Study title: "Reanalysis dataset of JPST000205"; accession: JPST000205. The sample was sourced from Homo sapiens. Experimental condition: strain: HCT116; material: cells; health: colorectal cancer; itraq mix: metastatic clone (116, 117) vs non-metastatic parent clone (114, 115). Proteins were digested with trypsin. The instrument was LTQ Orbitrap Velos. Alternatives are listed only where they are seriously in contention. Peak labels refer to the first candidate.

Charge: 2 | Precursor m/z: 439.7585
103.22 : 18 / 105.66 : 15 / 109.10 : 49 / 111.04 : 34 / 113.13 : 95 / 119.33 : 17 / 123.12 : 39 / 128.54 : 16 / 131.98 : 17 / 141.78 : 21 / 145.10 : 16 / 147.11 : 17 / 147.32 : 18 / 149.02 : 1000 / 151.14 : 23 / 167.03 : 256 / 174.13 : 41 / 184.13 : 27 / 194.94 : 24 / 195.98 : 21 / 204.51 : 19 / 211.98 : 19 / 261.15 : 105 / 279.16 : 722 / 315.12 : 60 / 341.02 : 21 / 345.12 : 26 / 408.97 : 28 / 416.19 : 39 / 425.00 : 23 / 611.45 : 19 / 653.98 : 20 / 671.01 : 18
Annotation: -
Assignment: (itraq4)-ISAALPY
Conf.: weak
Observed mass: 877.502 Da